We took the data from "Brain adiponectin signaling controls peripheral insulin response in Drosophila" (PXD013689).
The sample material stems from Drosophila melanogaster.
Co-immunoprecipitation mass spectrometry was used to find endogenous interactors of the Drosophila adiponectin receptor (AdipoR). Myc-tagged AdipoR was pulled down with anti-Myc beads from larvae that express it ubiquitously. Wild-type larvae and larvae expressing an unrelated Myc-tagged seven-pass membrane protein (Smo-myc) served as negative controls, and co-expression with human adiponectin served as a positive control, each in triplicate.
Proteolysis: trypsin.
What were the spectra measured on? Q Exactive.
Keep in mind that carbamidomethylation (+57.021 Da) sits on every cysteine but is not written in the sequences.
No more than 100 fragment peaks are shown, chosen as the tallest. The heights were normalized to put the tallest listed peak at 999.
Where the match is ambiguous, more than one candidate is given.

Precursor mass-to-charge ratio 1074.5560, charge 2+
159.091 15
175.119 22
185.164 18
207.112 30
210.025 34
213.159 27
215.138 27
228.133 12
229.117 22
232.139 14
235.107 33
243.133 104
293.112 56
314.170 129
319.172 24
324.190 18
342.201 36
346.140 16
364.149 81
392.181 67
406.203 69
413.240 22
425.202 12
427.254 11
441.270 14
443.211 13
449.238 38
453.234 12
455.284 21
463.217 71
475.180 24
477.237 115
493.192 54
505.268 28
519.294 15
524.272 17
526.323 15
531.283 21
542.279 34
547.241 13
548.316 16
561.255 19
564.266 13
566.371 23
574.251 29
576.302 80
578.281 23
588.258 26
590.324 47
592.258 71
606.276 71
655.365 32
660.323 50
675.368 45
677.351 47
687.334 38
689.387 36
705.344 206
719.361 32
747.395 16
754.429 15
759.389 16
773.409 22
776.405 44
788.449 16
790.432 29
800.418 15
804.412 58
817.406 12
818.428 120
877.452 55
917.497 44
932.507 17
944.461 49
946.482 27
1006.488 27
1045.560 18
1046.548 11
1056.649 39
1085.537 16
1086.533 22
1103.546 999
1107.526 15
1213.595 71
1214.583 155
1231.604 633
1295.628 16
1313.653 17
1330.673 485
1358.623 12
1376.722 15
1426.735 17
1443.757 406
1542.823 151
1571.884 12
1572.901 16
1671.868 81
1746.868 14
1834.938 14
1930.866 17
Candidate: LEAYEVLVQPETWIASSGR
Match confidence: 99%
PTMs: none
Theoretical neutral mass: 2147.0899 Da
Cleavages seen: 17 of 18
From protein: RE03883p (Dmel\CG13321, Q7JZZ3)
Protein's organism: Drosophila melanogaster
Precursor neutral mass: 2147.097 Da
Fragment annotation:
159.091,immonium W
175.119,y1
185.164,internal-VL-CO
207.112,internal-AY-CO
213.159,internal-VL
215.138,a2
228.133,internal-VQ
229.117,internal-EV
232.139,y2
235.107,internal-AY
243.133,b2
293.112,internal-YE
314.170,b3
319.172,y3
324.190,internal-EVL-H2O
342.201,internal-EVL
346.140,internal-EAY-H2O
364.149,internal-EAY
392.181,internal-YEV
406.203,y4
441.270,internal-EVLV
449.238,a4
463.217,internal-AYEV
477.237,b4
493.192,internal-EAYE
505.268,internal-YEVL
578.281,a5
590.324,y6
606.276,b5
677.351,a6
687.334,b6-H2O
705.344,b6
776.405,y7
790.432,a7
800.418,b7-H2O
818.428,b7
877.452,y8
917.497,b8
1006.488,y9
1045.560,b9
1085.537,y10-H2O
1103.546,y10
1213.595,y11-H2O
1214.583,y11-NH3
1231.604,y11
1313.653,y12-NH3
1330.673,y12
1426.735,y13-NH3
1443.757,y13
1542.823,y14
1671.868,b14
1834.938,y16